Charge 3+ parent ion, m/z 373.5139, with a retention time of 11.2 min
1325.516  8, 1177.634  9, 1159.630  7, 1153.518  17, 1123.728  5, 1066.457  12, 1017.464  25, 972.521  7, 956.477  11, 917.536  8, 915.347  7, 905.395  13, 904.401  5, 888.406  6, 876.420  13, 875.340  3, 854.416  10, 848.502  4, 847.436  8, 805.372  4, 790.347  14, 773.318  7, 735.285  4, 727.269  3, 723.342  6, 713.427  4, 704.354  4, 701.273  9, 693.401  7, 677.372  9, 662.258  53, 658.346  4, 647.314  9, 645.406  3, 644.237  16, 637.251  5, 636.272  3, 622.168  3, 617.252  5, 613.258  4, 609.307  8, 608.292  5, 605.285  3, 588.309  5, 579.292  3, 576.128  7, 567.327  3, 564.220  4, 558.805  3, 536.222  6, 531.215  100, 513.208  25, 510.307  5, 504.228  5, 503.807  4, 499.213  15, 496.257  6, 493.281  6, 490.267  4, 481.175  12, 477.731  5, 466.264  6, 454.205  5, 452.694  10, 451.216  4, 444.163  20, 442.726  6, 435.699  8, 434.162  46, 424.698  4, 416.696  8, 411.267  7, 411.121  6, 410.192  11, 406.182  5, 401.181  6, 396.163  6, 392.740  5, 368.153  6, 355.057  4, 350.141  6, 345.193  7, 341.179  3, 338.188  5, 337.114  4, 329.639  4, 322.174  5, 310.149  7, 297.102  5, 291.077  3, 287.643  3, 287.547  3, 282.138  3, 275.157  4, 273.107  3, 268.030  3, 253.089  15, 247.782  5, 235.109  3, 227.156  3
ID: TLNKMPHDY [99%]
Modifications: none | Elemental formula: C49H75N13O15S | Bond coverage: 7 of 8 | Protein match: Nuclear factor NF-kappa-B p105 subunit (NFKB1, P19838) | Precursor neutral mass: 1117.520 Da | Order not fixed by the main ion series: D8-Y9
Annotation: 531.215 (y4); 662.258 (y5); 434.162 (y3); 1017.464 (y8); 513.208 (y4-H2O); 644.237 (y5-H2O); 790.347 (y6); 481.175 (internal-MPHD); 452.694 (y7^2); 773.318 (y6-NH3); 350.141 (internal-PHD); 297.102 (y2); 904.401 (y7); 588.309 (b5); 805.372 (b7-NH3)

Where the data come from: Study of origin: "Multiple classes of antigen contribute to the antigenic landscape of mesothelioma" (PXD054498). The biological material was derived from Homo sapiens. Prep note: protease digestion skipped. The measurements were made on Bruker Daltonics timsTOF series.